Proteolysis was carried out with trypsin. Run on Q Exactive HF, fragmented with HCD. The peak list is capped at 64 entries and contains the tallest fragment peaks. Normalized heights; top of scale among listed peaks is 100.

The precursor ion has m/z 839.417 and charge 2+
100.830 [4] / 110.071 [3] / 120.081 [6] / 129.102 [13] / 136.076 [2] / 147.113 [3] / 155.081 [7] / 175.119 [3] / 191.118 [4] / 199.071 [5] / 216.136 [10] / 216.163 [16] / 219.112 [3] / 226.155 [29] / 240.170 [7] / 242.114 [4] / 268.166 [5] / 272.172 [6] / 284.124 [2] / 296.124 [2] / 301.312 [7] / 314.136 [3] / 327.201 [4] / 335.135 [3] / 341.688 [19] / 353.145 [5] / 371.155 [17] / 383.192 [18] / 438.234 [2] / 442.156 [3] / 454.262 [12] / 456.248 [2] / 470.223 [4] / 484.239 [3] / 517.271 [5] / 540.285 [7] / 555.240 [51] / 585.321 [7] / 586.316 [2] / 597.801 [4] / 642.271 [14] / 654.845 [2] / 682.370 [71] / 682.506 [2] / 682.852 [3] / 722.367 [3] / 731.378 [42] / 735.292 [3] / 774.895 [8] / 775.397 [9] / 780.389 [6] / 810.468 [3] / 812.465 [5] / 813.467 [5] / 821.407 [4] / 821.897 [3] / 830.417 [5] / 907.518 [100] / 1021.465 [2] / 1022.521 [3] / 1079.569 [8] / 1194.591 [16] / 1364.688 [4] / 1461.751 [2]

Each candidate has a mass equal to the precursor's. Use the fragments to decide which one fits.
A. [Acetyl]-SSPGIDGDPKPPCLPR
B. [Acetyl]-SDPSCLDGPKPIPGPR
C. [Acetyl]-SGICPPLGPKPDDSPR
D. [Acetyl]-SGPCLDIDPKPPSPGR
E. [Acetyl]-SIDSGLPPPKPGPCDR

Option A.

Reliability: confident, 99%
Peaks accounted for:
175.119: y1 +R
272.172: y2 +P
585.321: y5 +PCL
682.370: y6 +P
810.468: y7 +K
907.518: y8 +P
454.262: y8^2
1079.569: y10 +GD
540.285: y10^2
1194.591: y11 +D
597.801: y11^2
1364.688: y13 +GI
682.852: y13^2
1461.751: y14 +P
731.378: y14^2
774.895: y15^2 +S
314.136: b3 +[Acetyl]-SSP
371.155: b4 +G
484.239: b5 +I
722.367: y14-18^2
199.071: b2-18
296.124: b3-18
353.145: b4-18
456.248: a5
830.417: precursor-18^2
155.081: int(PG)
226.155: int(PK)
242.114: int(SPG)
268.166: int(PGI)
383.192: int(PGID)
438.234: int(DPKP)
555.240: int(PGIDGD)
775.397: y15^2 isotope